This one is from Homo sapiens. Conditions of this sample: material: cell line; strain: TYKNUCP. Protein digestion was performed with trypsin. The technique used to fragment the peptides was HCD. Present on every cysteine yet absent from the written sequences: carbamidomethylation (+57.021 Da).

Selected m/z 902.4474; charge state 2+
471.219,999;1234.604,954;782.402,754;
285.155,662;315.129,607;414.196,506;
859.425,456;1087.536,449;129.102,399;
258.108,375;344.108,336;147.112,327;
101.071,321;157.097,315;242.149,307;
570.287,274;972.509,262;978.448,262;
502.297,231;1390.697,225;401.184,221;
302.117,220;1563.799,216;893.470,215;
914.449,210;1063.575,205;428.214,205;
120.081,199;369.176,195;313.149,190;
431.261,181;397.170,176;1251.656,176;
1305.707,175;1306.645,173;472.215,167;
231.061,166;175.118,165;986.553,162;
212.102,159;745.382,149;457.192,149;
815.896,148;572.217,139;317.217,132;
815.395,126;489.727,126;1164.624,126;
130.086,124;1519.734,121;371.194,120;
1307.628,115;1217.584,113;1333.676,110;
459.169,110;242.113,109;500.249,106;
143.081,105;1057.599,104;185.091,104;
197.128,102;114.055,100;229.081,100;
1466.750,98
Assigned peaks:
ion	m/z
y1	147.11
y3	317.22
y4	431.26
y5	502.30
y7	745.38
y8	859.43
y9	972.51
y10	1087.54
y11	1234.60
y12	1333.68
y13	1390.70
y14	1519.73
b1	157.10
b2	285.16
b3	414.20
b4	471.22
b5	570.29
y1-NH3	130.09
y11-NH3	1217.58
y15-H2O²⁺	815.40
b3-NH3	397.17
a1	129.10
QE internal	258.11
QEG internal	315.13
imm. Q	101.07
imm. F	120.08
y15-H2O²⁺ 13C	815.90
First choice: [Carbamyl]-IQEGVFDINNEANGIK (almost certain, 99%)
Modifications: carbamylation on the N-terminus | Elemental formula: C77H122N22O28 | Calculated mass: 1802.8799 Da | Error: +0.2 ppm | Source protein: Ras-related protein Rab-2A (RAB2A, P61019) | Residues: 171-186 | Neutral mass: 1802.880 Da | Order not fixed by the main ion series: N10-E11, G14-I15